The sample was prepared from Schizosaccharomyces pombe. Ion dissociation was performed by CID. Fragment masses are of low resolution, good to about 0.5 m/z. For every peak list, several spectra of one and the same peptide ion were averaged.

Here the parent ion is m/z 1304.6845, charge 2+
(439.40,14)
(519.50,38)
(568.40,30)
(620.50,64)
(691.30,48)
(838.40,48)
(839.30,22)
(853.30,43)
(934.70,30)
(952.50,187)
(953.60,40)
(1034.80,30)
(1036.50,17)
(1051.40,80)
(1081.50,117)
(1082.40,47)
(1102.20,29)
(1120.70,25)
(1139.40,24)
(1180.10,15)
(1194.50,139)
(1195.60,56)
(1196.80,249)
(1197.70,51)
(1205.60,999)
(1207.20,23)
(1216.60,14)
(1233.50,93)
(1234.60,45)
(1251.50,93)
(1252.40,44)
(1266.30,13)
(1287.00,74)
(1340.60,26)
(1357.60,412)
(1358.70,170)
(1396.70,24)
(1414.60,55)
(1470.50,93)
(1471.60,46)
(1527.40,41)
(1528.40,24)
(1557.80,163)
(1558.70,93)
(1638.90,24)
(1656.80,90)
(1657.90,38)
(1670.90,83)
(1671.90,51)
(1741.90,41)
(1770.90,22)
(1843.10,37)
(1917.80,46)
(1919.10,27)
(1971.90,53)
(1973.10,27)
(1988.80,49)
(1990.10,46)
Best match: VVPGGGAVETALSIYLENFATSLGSR
Chance of being right: 99%
Modifications: none | Formula: C116H186N30O38 | Monoisotopic mass: 2607.3544 Da | Matched intensity: 83%
Fragment annotation:
(439.40,14) <unknown>
(519.50,38) <unknown>
(568.40,30) <unknown>
(620.50,64) <unknown>
(691.30,48) <y7>
(838.40,48) <y8>
(839.30,22) <unknown>
(853.30,43) <unknown>
(934.70,30) <unknown>
(952.50,187) <y9>
(953.60,40) <y9 isotope>
(1034.80,30) <unknown>
(1036.50,17) <unknown>
(1051.40,80) <b12>
(1081.50,117) <y10>
(1082.40,47) <y10 isotope>
(1102.20,29) <unknown>
(1120.70,25) <b13-H2O>
(1139.40,24) <unknown>
(1180.10,15) <unknown>
(1194.50,139) <y11>
(1195.60,56) <y11 isotope>
(1196.80,249) <y24-H2O++>
(1197.70,51) <unknown>
(1205.60,999) <y24++>
(1207.20,23) <unknown>
(1216.60,14) <unknown>
(1233.50,93) <b14-H2O>
(1234.60,45) <b14-H2O isotope>
(1251.50,93) <b14>
(1252.40,44) <b14 isotope>
(1266.30,13) <unknown>
(1287.00,74) <unknown>
(1340.60,26) <y12-NH3>
(1357.60,412) <y12>
(1358.70,170) <y12 isotope>
(1396.70,24) <b15-H2O>
(1414.60,55) <b15>
(1470.50,93) <y13>
(1471.60,46) <y13 isotope>
(1527.40,41) <unknown>
(1528.40,24) <unknown>
(1557.80,163) <y14>
(1558.70,93) <y14 isotope>
(1638.90,24) <b17-H2O>
(1656.80,90) <b17>
(1657.90,38) <b17 isotope>
(1670.90,83) <y15>
(1671.90,51) <y15 isotope>
(1741.90,41) <y16>
(1770.90,22) <b18>
(1843.10,37) <unknown>
(1917.80,46) <b19>
(1919.10,27) <unknown>
(1971.90,53) <unknown>
(1973.10,27) <unknown>
(1988.80,49) <b20>
(1990.10,46) <unknown>